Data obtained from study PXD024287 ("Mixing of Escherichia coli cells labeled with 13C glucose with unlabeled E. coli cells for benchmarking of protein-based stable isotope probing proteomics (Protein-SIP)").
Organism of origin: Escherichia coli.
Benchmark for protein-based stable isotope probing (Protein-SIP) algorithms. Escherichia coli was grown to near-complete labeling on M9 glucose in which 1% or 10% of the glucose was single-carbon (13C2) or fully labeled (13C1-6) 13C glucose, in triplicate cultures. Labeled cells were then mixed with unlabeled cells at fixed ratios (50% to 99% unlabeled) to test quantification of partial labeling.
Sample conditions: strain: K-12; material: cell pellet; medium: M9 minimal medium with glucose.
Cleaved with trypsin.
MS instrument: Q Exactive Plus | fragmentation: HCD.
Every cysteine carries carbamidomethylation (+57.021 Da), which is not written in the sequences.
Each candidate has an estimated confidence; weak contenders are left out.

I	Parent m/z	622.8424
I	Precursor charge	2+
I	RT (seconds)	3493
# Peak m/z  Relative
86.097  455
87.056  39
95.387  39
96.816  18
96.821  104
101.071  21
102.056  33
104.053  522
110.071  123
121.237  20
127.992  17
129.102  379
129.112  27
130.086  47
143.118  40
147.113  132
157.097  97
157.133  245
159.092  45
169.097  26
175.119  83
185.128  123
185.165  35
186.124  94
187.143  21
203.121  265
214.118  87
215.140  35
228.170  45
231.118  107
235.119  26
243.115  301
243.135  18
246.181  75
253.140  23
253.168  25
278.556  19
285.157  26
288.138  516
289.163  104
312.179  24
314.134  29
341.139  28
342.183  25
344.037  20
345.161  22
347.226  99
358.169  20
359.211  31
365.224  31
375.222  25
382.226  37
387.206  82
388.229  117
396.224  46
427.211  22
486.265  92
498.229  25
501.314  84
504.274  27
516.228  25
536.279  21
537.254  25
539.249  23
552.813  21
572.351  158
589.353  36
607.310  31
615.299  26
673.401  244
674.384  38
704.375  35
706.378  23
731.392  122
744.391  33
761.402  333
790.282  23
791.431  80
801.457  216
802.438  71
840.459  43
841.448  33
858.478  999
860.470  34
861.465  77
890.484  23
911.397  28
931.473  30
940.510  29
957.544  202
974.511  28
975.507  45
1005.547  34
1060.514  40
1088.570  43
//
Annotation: imm(L/I) = 86.10, imm(N) = 87.06, imm(Q) = 101.07, imm(M) = 104.05, a2 = 129.10, b2 = 157.10, int(AI-CO) = 157.13, y1 = 175.12, int(AI) = 185.13, int(VN-CO) = 186.12, int(VM-CO) = 203.12, int(VN) = 214.12, int(VM) = 231.12, int(VGQ) = 285.16, b3 = 288.14, y2 = 289.16, a4 = 359.21, b4 = 387.21, y3 = 388.23, y4 = 501.31, y10-NH3^2+ = 536.28, y5 = 572.35, y6 = 673.40, y7 = 801.46, y8-NH3 = 841.45, y8 = 858.48, y9 = 957.54
Sequences that fit:
* GVMVGQTAIVNR (firm, 99%)
Elemental formula: C52H93N17O16S
Theoretical neutral mass: 1243.6707 Da
Error: -0.4 ppm
Matched intensity: 62%
Backbone bonds with an ion: 10 of 11
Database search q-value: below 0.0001
Taxon: Escherichia coli
Neutral mass: 1243.670 Da
Apparently also in the isolation window: VKHPSEIVNVGDEITVK, 3+, precursor 622.01. Ions: y1 = 147.11, b2 = 228.17, y2 = 246.18, y3 = 347.23, y5 = 589.35, y7 = 761.40, y8 = 860.47, y9 = 974.51